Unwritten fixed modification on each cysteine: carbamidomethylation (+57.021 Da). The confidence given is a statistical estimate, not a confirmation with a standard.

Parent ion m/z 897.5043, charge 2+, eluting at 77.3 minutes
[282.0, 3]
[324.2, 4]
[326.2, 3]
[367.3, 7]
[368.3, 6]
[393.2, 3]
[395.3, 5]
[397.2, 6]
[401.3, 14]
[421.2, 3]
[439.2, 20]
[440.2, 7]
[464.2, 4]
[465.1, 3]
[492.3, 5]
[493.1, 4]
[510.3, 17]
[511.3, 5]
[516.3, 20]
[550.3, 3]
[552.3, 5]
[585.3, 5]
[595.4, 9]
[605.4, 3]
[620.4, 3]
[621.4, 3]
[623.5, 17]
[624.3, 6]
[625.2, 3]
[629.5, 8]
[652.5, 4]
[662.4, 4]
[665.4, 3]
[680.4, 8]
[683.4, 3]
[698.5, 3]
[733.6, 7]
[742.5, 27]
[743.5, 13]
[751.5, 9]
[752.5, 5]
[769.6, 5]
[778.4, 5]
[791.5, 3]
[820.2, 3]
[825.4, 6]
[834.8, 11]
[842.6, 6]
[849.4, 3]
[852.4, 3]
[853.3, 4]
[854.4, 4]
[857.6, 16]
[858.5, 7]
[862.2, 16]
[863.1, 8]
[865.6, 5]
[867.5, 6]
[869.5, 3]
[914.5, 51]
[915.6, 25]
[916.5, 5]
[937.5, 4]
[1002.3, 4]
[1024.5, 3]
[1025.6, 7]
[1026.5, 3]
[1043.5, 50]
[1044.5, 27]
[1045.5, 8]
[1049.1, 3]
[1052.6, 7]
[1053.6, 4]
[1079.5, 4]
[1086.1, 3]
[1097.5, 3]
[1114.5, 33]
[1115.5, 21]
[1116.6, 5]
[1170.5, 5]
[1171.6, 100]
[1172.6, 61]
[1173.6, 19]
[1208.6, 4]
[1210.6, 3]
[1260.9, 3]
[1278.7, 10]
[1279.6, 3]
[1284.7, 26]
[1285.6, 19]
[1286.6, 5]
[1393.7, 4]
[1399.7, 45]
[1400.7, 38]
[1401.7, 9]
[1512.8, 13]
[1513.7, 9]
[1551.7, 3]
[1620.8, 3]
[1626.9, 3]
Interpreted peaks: 367.3 a4+ | 395.3 b4+ | 401.3 y3+ | 492.3 b5-H2O+ | 510.3 b5+ | 511.3 b5+ isotope | 516.3 y4+ | 595.4 a6+ | 605.4 b6-H2O+ | 623.5 b6+ | 624.3 b6+ isotope | 629.5 y5+ | 652.5 a7+ | 662.4 b7-H2O+ | 680.4 b7+ | 742.5 y6+ | 743.5 y6+ isotope | 751.5 b8+ | 752.5 b8+ isotope | 857.6 y7+ | 858.5 y7+ isotope | 862.2 y16++ | 914.5 y8+ | 915.6 y8+ isotope | 937.5 b10+ | 1024.5 a11+ | 1025.6 y9-H2O+ | 1043.5 y9+ | 1044.5 y9+ isotope | 1052.6 b11+ | 1053.6 b11+ isotope | 1097.5 y10-NH3+ | 1114.5 y10+ | 1115.5 y10+ isotope | 1171.6 y11+ | 1172.6 y11+ isotope | 1278.7 b13+ | 1279.6 b13+ isotope | 1284.7 y12+ | 1285.6 y12+ isotope | 1393.7 b14+ | 1399.7 y13+ | 1400.7 y13+ isotope | 1512.8 y14+ | 1513.7 y14+ isotope
Possible peptides:
#1 APLIDLGAEGDLIDILR: 0.99
Chemical formula: C80H136N20O26 | Monoisotopic mass: 1792.9935 Da | Mass error: +0.3 ppm | Share of listed intensity explained: 74% | Backbone bonds with an ion: 13 of 16 | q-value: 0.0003 | Protein: Rab-GAP TBC domain-containing protein (TCDM_08164, V5B8C0) | Observed mass: 1792.994 Da | Order taken from the database: P2-L3, I15-R17

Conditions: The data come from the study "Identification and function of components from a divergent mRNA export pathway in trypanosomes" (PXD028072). The sample originates from Trypanosoma cruzi Dm28c. Experimental condition: strain: Dm28c; treatment: pull-down bait TcSub2. The proteins underwent trypsin digestion. Data acquired on LTQ Orbitrap XL ETD. Fragment m/z values are accurate only to about 0.5.